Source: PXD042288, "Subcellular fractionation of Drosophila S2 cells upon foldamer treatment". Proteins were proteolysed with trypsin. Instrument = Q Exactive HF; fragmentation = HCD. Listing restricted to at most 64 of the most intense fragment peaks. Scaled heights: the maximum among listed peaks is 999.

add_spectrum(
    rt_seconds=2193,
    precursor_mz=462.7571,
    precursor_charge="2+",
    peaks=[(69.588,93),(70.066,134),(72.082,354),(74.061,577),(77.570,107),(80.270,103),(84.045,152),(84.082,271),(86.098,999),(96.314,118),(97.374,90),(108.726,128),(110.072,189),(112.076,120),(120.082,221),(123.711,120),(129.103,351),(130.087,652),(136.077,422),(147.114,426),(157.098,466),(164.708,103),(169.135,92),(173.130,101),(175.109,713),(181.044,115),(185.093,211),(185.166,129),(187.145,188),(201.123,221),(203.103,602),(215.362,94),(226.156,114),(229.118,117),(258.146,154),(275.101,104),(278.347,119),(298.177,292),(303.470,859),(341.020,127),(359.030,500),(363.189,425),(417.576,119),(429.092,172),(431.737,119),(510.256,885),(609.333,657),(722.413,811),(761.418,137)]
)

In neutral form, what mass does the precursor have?
923.500 Da, obtained as 2 × (m/z − 1.00728).

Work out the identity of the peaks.
immonium V (72.082), a1+ (74.061), immonium E-H2O (84.045), immonium K-NH3 (84.082), immonium L/I (86.098), immonium F (120.082), y1-H2O+ (129.103), y1-NH3+ (130.087), y1+ (147.114), a2+ (175.109), b2-H2O+ (185.093), b2+ (203.103), y2-H2O+ (258.146), b3-H2O+ (298.177), y3+ (363.189), y4+ (510.256), y5+ (609.333), y6+ (722.413)

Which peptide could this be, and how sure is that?
TTLVFSEK (99%)

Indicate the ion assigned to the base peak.
The signal at m/z 86.098 is annotated immonium L/I: the immonium ion of leucine or isoleucine.

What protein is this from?
Dual E2 ubiquitin-conjugating enzyme/E3 ubiquitin-protein ligase BIRC6 (Bruce, A0A0B4KG50), residues 4145 to 4152 (not unique: other genes encoding it, 1).